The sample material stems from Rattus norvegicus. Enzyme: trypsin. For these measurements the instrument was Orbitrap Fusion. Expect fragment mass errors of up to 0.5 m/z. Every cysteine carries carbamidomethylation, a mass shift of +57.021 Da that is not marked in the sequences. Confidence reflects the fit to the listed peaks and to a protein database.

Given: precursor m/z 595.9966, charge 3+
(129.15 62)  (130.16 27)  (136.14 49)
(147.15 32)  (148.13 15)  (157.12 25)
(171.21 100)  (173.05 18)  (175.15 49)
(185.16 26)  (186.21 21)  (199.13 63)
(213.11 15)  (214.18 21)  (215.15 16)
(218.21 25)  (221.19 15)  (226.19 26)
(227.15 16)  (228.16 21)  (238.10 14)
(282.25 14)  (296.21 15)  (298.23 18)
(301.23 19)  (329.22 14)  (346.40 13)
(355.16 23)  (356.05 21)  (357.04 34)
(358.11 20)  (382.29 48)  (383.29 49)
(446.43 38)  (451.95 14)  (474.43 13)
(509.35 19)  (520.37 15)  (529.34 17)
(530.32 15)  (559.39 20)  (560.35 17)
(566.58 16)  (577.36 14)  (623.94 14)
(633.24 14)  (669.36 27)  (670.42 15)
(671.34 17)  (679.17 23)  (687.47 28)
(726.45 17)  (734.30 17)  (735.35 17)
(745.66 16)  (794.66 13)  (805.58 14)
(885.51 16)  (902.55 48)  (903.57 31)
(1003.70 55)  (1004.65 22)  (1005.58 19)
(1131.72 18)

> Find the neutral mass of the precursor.
It comes to 1784.968 Da, via (m/z − 1.00728) × 3.

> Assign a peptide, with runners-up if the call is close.
VVVNQDKTSQQISALR
Confidence: 0.99

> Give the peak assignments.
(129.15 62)[unassigned]  (130.16 27)[unassigned]  (136.14 49)[unassigned]
(147.15 32)[unassigned]  (148.13 15)[unassigned]  (157.12 25)[y1-H2O]
(171.21 100)[a2]  (173.05 18)[unassigned]  (175.15 49)[y1]
(185.16 26)[unassigned]  (186.21 21)[unassigned]  (199.13 63)[b2]
(213.11 15)[unassigned]  (214.18 21)[unassigned]  (215.15 16)[unassigned]
(218.21 25)[unassigned]  (221.19 15)[unassigned]  (226.19 26)[unassigned]
(227.15 16)[unassigned]  (228.16 21)[unassigned]  (238.10 14)[unassigned]
(282.25 14)[unassigned]  (296.21 15)[unassigned]  (298.23 18)[b3]
(301.23 19)[unassigned]  (329.22 14)[unassigned]  (346.40 13)[unassigned]
(355.16 23)[unassigned]  (356.05 21)[unassigned]  (357.04 34)[unassigned]
(358.11 20)[unassigned]  (382.29 48)[unassigned]  (383.29 49)[unassigned]
(446.43 38)[y4]  (451.95 14)[y8(2+)]  (474.43 13)[unassigned]
(509.35 19)[unassigned]  (520.37 15)[unassigned]  (529.34 17)[unassigned]
(530.32 15)[unassigned]  (559.39 20)[y5]  (560.35 17)[unassigned]
(566.58 16)[y10(2+)]  (577.36 14)[unassigned]  (623.94 14)[y11(2+)]
(633.24 14)[unassigned]  (669.36 27)[unassigned]  (670.42 15)[unassigned]
(671.34 17)[unassigned]  (679.17 23)[unassigned]  (687.47 28)[y6]
(726.45 17)[unassigned]  (734.30 17)[unassigned]  (735.35 17)[unassigned]
(745.66 16)[unassigned]  (794.66 13)[y14(2+)]  (805.58 14)[unassigned]
(885.51 16)[y8-NH3]  (902.55 48)[y8]  (903.57 31)[y8 M+1]
(1003.70 55)[y9]  (1004.65 22)[y9 M+1]  (1005.58 19)[unassigned]
(1131.72 18)[y10]

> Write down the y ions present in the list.
y1, y4, y5, y6, y8, y9, y10, y11 and y14.

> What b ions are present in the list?
b2 and b3.

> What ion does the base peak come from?
m/z 171.21 is labelled a2, which refers to the first 2 residues (VV), charge 1+, minus CO.